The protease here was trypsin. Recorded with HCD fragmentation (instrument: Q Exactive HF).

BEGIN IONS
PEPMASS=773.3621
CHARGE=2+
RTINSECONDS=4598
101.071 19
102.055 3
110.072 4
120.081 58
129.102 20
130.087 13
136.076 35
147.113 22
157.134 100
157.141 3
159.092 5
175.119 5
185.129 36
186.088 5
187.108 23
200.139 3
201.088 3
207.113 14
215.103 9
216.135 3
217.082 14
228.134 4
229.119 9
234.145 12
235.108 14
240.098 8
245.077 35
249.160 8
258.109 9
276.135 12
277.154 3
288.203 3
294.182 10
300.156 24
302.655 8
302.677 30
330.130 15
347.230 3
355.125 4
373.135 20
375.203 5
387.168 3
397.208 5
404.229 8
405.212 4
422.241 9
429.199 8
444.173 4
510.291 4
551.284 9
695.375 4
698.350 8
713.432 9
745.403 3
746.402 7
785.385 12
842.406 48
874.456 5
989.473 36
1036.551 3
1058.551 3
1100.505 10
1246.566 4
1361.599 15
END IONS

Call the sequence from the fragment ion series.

Converting the precursor at m/z 773.3621 (2+) to neutral mass gives 1544.710 Da.

y ladder, read from the C-terminal end, beginning with water plus a proton (19.018):
y1 147.113: +128.095 = K
y2 294.182: +147.069 = F
y3 422.241: +128.059 = Q
y4 551.284: +129.043 = E
y5 698.350: +147.066 = F
y6 785.385: +87.035 = S
y7 842.406: +57.021 = G
y8 989.473: +147.067 = F
y10 1246.566: +257.093 = perhaps E + Q (order unknown)
y11 1361.599: +115.033 = D
MH+ - last y ion: 184.12 = perhaps A + L/I (order unknown)

b ladder, read from the N-terminal end, beginning with a proton (1.007):
b2 185.129: +184.122 = perhaps A + L/I (order unknown)
b3 300.156: +115.027 = D
b4 429.199: +129.043 = E

Between the cleavages of b 429.199 and y 989.473, by the precursor mass: 128.05 = Q

Putting the steps together: <gap 184.122>DEQFGSFEQFK. This is not a full sequence.

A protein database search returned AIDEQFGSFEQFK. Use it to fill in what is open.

- AI: calculated 184.121, observed 184.122
Total: 1544.715 Da calculated, 1544.710 Da from the precursor.

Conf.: 90%
Interpreted peaks: 101.071 imm(Q) | 102.055 imm(E) | 120.081 imm(F) | 129.102 y1-H2O | 130.087 y1-NH3 | 147.113 y1 | 157.134 a2 | 185.129 b2 | 207.113 int(SF-CO) | 217.082 int(DE-CO) | 229.119 int(ID) | 235.108 int(SF) | 240.098 int(EQ-H2O) | 245.077 int(DE) | 258.109 int(EQ) | 276.135 int(QF) | 277.154 y2-NH3 | 294.182 y2 | 300.156 b3 | 355.125 int(DEQ-H2O) | 373.135 int(DEQ) | 404.229 y3-H2O | 405.212 y3-NH3 | 422.241 y3 | 429.199 b4 | 551.284 y4 | 698.350 y5 | 785.385 y6 | 842.406 y7 | 989.473 y8 | 1100.505 y9-NH3 | 1246.566 y10 | 1361.599 y11